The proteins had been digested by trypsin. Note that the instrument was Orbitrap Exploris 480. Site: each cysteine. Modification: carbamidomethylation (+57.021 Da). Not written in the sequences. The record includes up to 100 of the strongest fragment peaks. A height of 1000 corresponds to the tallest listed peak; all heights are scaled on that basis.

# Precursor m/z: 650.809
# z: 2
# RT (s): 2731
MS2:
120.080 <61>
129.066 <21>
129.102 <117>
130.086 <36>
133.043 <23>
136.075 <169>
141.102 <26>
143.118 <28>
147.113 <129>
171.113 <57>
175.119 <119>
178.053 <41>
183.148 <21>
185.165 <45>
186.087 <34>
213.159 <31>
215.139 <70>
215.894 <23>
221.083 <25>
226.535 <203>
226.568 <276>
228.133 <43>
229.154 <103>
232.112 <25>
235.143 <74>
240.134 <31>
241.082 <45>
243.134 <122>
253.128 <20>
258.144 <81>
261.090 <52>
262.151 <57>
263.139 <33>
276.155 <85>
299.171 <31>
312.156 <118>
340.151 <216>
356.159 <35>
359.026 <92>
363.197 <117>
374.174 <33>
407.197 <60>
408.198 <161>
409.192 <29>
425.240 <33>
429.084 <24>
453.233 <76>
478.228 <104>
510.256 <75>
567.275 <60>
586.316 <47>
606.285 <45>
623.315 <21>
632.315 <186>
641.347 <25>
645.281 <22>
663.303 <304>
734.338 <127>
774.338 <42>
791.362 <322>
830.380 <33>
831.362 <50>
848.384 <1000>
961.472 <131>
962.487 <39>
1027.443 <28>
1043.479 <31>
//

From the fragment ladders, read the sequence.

At charge 2+, a precursor m/z of 650.809 gives a neutral mass of 1299.603 Da.

Beginning at water plus a proton (19.018), read the y ions from the C-terminus:
y1 175.119: +156.101 = R
y2 262.151: +87.032 = S
y3 363.197: +101.046 = T
y4 478.228: +115.031 = D
y5 606.285: +128.057 = Q
y6 663.303: +57.018 = G
y7 734.338: +71.035 = A
y8 791.362: +57.024 = G
y9 848.384: +57.022 = G
y10 961.472: +113.088 = L/I
The gap from the last y ion to the whole peptide (MH+) is 339.14, which corresponds to an unresolved gap

The b series goes from the N-terminus, and its starting value is a proton (1.007):
b? 241.082: +240.075 = an unresolved gap
b? 340.151: +99.069 = V
b? 453.233: +113.082 = L/I
b? 510.256: +57.023 = G
b? 567.275: +57.019 = G

Sequence with mass gaps: [240.075]VLGGAGQDTSR. Any L could be I.

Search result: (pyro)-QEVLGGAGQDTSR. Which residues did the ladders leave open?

(pyro)-QE accounts for the 240.075 gap (calc. 240.075).
Calculated mass 1299.606 Da; observed 1299.603 Da.

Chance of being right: 99%
Labelled peaks:
mz,ion
848.384,y9
791.362,y8
663.303,y6
340.151,b3
961.472,y10
734.338,y7
175.119,y1
312.156,a3
363.197,y3
478.228,y4
453.233,b4
510.256,b5
567.275,b6
171.113,internal-LG
262.151,y2
831.362,y9-NH3
606.285,y5
185.165,internal-VL-CO
241.082,b2
228.133,internal-LGG
774.338,y8-NH3
186.087,internal-GQ
425.240,a4
830.380,y9-H2O
213.159,internal-VL
299.171,internal-LGGA
143.118,internal-LG-CO
129.066,internal-GA